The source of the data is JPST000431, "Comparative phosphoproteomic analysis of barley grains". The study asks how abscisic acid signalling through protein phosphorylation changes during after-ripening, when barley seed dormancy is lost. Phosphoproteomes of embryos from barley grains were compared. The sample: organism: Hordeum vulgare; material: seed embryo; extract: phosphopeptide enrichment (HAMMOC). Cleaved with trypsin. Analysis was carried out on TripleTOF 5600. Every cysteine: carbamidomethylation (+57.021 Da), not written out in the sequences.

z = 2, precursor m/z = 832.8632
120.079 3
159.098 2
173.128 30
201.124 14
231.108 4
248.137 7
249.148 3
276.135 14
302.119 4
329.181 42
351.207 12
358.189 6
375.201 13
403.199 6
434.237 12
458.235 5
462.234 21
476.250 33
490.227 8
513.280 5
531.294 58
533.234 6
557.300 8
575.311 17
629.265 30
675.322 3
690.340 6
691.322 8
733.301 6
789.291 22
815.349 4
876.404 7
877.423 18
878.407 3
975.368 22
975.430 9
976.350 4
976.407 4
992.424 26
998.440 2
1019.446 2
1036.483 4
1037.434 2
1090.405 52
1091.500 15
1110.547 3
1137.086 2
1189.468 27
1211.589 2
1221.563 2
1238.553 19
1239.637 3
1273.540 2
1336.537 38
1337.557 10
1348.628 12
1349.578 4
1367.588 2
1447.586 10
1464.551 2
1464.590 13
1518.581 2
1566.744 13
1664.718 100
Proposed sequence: TVQFVDWCPT(+79.97)GFK
Assignment confidence: 0.99
Alternative assignments: none
Mods: phosphorylation on T10
Elemental formula: C74H106N17O23PS
Monoisotopic mass: 1663.7106 Da
Precursor error: +0.8 ppm
Share of listed intensity explained: 80%
Bond coverage: 9 of 12
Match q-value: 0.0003
Identified fragments:
  1664.718 p
  531.294 y5-H3PO4
  1090.405 y8
  329.181 b3
  1336.537 y10
  476.250 b4
  629.265 y5
  173.128 a2
  1189.468 y9
  992.424 y8-H3PO4
  789.291 y6
  975.368 y7
  1238.553 y10-H3PO4
  575.311 b5
  1091.500 y9-H3PO4
  201.124 b2
  276.135 internal QF
  375.201 internal VQF
  1464.590 y11
  351.207 y3
  434.237 y4-H3PO4
  1447.586 y11-NH3
  557.300 b5-H2O
  490.227 internal QFVD
  691.322 y6-H3PO4
  248.137 internal QF-CO
  876.404 b7
  690.340 b6
  458.235 b4-H2O
  120.079 imm(F)
  1273.540 b11-H3PO4
  1019.446 b8-NH3
  1518.581 b12